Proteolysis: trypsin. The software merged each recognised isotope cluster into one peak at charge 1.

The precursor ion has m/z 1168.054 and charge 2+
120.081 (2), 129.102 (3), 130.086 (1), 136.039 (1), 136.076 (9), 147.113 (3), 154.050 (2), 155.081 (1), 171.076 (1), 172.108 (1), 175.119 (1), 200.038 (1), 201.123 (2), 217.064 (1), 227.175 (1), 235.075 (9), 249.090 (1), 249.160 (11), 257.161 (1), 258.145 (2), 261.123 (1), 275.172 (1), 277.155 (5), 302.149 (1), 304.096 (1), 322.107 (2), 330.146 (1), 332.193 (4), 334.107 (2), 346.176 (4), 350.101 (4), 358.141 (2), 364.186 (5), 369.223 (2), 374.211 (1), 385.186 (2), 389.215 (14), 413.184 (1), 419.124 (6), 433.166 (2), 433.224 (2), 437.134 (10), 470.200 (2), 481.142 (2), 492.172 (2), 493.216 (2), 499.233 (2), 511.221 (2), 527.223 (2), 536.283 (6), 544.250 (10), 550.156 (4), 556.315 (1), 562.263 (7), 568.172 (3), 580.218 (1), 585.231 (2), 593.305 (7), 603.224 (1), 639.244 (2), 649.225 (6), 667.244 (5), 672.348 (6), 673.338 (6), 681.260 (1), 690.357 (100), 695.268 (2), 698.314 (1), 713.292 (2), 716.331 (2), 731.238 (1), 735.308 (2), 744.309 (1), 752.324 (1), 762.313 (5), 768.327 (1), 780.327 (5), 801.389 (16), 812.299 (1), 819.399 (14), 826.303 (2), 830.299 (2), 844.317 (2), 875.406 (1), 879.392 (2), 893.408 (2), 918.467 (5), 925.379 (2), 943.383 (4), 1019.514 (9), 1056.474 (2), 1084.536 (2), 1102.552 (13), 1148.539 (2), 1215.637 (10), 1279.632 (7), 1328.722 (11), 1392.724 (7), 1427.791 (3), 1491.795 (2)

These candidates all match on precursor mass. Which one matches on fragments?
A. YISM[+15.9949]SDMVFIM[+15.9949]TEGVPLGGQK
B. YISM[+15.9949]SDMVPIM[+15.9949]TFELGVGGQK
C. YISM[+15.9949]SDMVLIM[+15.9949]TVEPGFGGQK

Option C, YISM[+15.9949]SDMVLIM[+15.9949]TVEPGFGGQK. Counting the matched b and y ions gives 12 for A, 12 for B and 19 for C.

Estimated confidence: 0.99
Identified fragments:
120.081,imm F
129.102,y1-H2O
130.086,y1-NH3
136.076,imm Y
147.113,y1
155.081,int. PG
201.123,int. IS
217.064,int. SM[+15.9949]-H2O
227.175,int. LI
235.075,int. SM[+15.9949]
249.090,int. M[+15.9949]T
249.160,a2
257.161,y2-H2O
258.145,y2-NH3
275.172,y2
277.155,b2
302.149,int. PGF
304.096,int. SM[+15.9949]S-H2O
322.107,int. SM[+15.9949]S
332.193,y3
334.107,int. SDM
346.176,b3-H2O
350.101,int. M[+15.9949]SD
364.186,b3
374.211,int. LIM[+15.9949]
389.215,y4
437.134,int. SM[+15.9949]SD
481.142,int. M[+15.9949]SDM
493.216,b4-H2O
511.221,b4
536.283,y5
544.250,int. PGFGGQ
593.305,y6
690.357,y7
695.268,b6-H2O
780.327,b7-CH4SO
801.389,y8-H2O
819.399,y8
826.303,b7-H2O
844.317,b7
879.392,b8-CH4SO
918.467,y9
925.379,b8-H2O
943.383,b8
1019.514,y10
1056.474,b9
1102.552,y11-CH4SO
1148.539,y11-H2O
1215.637,y12-CH4SO
1279.632,y12
1328.722,y13-CH4SO
1392.724,y13
1427.791,y14-CH4SO
1491.795,y14